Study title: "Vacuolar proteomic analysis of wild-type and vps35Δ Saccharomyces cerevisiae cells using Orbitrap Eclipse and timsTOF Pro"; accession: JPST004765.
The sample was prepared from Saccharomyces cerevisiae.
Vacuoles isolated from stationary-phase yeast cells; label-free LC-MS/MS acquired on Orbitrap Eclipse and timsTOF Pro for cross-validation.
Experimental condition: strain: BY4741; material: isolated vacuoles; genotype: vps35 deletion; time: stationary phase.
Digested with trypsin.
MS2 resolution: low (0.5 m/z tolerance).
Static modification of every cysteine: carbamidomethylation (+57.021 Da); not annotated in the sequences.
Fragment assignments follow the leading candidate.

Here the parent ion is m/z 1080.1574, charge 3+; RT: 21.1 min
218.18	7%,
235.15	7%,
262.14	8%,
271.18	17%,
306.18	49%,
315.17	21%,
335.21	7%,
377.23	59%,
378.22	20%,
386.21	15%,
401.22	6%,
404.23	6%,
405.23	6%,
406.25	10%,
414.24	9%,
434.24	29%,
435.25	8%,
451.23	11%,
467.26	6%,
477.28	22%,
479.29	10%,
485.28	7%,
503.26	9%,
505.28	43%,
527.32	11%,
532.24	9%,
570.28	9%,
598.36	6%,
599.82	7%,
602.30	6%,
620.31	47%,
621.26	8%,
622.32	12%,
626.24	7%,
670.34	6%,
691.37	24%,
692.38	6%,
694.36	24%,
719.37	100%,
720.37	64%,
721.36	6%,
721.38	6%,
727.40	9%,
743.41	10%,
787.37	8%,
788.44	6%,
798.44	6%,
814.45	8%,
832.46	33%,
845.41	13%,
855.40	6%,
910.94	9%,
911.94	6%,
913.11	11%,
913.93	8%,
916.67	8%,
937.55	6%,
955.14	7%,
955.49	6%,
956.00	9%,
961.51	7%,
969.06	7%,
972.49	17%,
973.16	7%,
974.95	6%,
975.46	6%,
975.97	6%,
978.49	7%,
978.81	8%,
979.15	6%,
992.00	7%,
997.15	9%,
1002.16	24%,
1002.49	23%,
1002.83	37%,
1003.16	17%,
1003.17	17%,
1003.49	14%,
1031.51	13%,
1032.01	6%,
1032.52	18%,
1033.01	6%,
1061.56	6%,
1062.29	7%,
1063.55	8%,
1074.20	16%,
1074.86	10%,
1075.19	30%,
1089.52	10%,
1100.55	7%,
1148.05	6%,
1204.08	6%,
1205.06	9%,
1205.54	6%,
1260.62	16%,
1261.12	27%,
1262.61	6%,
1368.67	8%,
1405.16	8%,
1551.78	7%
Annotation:
235.15,b2
306.18,b3
315.17,y3-H2O
377.23,b4
378.22,b4 isotope
406.25,a5
434.24,b5
435.25,b5 isotope
451.23,y8++
477.28,a6
505.28,b6
599.82,y11++
602.30,b7-H2O
620.31,b7
621.26,b7 isotope
691.37,a8
719.37,b8
787.37,y7
814.45,b9-H2O
832.46,b9
845.41,y16++
910.94,y17++
955.49,b19++
961.51,b10
974.95,y18++
978.81,y28+++
1002.16,y29+++
1031.51,y19++
1061.56,b21-H2O++
1074.20,precursor-H2O+++
1204.08,y22++
1260.62,y23++
1262.61,a13
1368.67,y13-H2O
Top candidate: AYAAGADVIETDLQMTSDGMVVVNHDSDTGR
Probability correct: 99%
Next best: nothing close
Precursor mass error: -1.6 ppm; Cleavages seen: 17 of 30; From protein: Phosphatidylglycerol phospholipase C (PGC1, Q08959); Order not shown by the fragments: A1-Y2, T11-D12, T16-G19, H25-R31